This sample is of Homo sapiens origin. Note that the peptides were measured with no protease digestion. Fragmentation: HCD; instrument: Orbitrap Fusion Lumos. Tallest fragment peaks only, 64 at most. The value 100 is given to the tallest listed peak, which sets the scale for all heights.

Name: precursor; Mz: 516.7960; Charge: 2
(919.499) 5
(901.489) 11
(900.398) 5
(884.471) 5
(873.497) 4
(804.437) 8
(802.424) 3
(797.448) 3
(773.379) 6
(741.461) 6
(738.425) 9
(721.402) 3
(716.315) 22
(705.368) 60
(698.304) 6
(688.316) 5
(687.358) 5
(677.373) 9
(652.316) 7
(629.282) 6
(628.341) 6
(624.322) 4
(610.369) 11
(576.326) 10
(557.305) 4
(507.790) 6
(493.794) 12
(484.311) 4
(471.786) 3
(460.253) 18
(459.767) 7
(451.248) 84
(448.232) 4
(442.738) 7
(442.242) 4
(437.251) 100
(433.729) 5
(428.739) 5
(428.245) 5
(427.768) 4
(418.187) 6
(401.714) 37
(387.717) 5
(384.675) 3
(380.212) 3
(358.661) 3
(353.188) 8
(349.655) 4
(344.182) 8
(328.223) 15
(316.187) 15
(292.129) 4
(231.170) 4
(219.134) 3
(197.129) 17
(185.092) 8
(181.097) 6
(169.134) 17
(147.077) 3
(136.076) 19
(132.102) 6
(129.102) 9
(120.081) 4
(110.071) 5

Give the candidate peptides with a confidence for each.
- YQRKEPVI [0.99]

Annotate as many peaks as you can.
- y1+, 132.102
- imm Y, 136.076
- int PV-CO, 169.134
- int PV, 197.129
- y2+, 231.170
- b2+, 292.129
- y3+, 328.223
- b5-H2O++, 344.182
- b5++, 353.188
- b6++, 401.714
- b7-H2O++, 442.242
- b7-NH3++, 442.738
- b3+, 448.232
- b7++, 451.248
- precursor-H2O++, 507.790
- b4+, 576.326
- a5+, 677.373
- b5-H2O+, 687.358
- b5+, 705.368
- y6+, 741.461
- b6+, 802.424
- a7+, 873.497
- b7-NH3+, 884.471
- b7+, 901.489

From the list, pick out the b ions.
b2, b3, b4, b5, b6 and b7.